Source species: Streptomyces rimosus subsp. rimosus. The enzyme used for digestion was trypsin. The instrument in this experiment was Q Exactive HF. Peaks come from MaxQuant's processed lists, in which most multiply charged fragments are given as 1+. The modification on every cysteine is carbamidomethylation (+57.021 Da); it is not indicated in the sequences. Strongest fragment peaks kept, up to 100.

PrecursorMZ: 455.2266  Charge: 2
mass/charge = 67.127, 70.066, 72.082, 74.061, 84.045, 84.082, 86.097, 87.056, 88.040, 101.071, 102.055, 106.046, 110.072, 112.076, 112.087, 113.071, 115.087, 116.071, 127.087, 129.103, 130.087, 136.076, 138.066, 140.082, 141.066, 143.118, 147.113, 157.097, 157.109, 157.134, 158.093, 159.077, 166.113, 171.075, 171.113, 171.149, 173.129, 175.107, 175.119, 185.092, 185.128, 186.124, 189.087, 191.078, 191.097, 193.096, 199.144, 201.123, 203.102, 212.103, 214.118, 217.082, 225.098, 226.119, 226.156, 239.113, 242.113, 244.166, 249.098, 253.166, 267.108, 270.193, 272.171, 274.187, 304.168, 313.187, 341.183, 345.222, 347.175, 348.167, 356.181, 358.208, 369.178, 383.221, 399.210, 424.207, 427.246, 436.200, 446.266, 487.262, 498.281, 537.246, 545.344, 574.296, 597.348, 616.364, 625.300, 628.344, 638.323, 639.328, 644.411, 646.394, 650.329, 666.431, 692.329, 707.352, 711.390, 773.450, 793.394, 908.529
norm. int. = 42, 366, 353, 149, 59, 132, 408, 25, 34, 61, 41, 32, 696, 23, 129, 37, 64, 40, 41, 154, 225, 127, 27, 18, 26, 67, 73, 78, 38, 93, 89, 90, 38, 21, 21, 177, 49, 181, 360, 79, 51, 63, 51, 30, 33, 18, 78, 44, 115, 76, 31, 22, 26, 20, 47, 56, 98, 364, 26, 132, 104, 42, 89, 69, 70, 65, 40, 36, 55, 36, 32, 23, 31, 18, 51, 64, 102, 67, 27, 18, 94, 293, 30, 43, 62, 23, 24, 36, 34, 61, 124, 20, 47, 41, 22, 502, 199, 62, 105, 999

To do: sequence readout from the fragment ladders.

For the precursor at m/z 455.2266 in charge state 2+, the neutral mass is 908.439 Da.

y ladder, read from the C-terminal end, beginning with water plus a proton (19.018):
y1 175.119: +156.101 = R
y3 436.200: +261.081 = a gap (could be C(+57.02) + T, or M(+15.99) + N, in either order)
y4 537.246: +101.046 = T
y5 650.329: +113.083 = L/I
y6 707.352: +57.023 = G
Delta mass, final y ion to intact peptide (MH+): 202.09 = a gap (could be A + M, or T + T, in either order)

Putting the steps together: <gap 202.09>GLT<gap 261.081>R. This is not a full sequence. Each L may be isoleucine.

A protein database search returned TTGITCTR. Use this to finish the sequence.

The gap of 202.09 is TT, calculated 202.095.
The gap of 261.081 is C(+57.02)T, calculated 261.078.
Peptide mass: 908.439 Da (calculated).

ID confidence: very high, 99%
Marked peaks:
707.352,y6
86.097,L/I immonium
175.119,y1
537.246,y4
175.107,a2
74.061,a1
112.087,R-NH3 immonium
203.102,b2
242.113,b3-H2O
158.093,y1-NH3
185.092,b2-H2O
436.200,y3
650.329,y5
157.109,y1-H2O